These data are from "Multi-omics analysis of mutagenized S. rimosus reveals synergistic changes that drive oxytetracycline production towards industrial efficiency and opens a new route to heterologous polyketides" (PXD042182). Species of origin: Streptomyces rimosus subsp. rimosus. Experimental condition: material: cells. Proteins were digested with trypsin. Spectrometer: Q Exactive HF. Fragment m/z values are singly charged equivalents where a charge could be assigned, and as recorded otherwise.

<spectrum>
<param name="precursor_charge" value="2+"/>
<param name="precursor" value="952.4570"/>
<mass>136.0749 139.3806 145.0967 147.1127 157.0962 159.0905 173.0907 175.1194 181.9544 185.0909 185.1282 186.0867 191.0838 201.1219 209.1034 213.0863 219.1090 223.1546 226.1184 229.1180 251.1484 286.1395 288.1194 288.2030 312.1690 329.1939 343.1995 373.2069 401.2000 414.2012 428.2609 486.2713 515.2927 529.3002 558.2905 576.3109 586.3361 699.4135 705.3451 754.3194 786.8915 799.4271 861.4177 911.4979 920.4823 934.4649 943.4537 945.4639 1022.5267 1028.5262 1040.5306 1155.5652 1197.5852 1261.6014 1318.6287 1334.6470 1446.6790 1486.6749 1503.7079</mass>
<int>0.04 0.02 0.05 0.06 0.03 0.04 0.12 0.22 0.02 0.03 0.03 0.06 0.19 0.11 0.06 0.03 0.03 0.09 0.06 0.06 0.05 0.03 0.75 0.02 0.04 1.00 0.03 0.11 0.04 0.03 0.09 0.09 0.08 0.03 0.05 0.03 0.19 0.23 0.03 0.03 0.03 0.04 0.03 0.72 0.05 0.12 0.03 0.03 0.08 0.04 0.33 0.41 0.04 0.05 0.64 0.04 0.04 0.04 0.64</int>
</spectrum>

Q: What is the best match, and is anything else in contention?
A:
1. TADIGQYDEPDIASVPGR [0.99]

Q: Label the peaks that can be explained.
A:
329.1939 → y3
288.1194 → b3
911.4979 → y9
1318.6287 → y12
1503.7079 → y14
1155.5652 → y11
1040.5306 → y10
699.4135 → y7
175.1194 → y1
586.3361 → y6
173.0907 → b2
373.2069 → a4
201.1219 → int DI-CO
428.2609 → y4
1022.5267 → y10-H2O
515.2927 → y5
229.1180 → int DI
186.0867 → int GQ
145.0967 → a2
312.1690 → y3-NH3
401.2000 → b4
1446.6790 → y13
1486.6749 → y14-NH3
136.0749 → immonium Y
185.1282 → int IA
213.0863 → int PD
943.4537 → precursor-H2O^2+
286.1395 → int DIG
414.2012 → int DIGQ
185.0909 → int PD-CO

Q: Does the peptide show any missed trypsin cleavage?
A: None present.

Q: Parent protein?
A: Argininosuccinate synthase (argG2, A0ABY3ZE20), residues 48 to 65.

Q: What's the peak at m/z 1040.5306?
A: Peak m/z 1040.5306 -> y10: the last 10 residues (EPDIASVPGR), charge 1+.